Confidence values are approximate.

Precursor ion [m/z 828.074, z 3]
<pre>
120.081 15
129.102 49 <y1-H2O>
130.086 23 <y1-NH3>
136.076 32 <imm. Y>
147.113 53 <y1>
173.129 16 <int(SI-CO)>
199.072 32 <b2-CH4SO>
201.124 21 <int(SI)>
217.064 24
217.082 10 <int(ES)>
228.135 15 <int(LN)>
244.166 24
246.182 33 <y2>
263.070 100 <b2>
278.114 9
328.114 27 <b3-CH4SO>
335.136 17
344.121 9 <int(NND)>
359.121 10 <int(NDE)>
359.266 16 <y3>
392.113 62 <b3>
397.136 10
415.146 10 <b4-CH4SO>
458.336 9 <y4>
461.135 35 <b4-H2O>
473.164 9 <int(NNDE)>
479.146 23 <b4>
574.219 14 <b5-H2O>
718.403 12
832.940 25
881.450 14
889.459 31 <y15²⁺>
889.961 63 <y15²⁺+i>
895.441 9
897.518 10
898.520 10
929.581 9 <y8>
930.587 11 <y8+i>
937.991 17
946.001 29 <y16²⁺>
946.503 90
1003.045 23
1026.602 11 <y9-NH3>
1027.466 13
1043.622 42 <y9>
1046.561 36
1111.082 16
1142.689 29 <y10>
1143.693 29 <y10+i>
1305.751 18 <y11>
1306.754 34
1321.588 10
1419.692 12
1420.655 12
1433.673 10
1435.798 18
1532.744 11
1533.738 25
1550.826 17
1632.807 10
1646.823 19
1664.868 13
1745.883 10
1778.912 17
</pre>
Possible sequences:
1. M(ox)DESILNNDEYVNTVRDVLVK	99%
Mods: oxidation on M1
Elemental formula: C105H172N28O39S
Monoisotopic mass: 2481.2057 Da
Backbone bonds with an ion: 13 of 20
Measured neutral mass: 2481.200 Da

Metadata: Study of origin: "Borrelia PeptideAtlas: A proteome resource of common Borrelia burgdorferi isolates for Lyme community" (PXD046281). This one is from Borreliella burgdorferi. Recorded for this sample: run type: fraction series; strain: B31-5A4; extract: total proteome, high pH reversed-phase fractionation; fraction: fraction 1.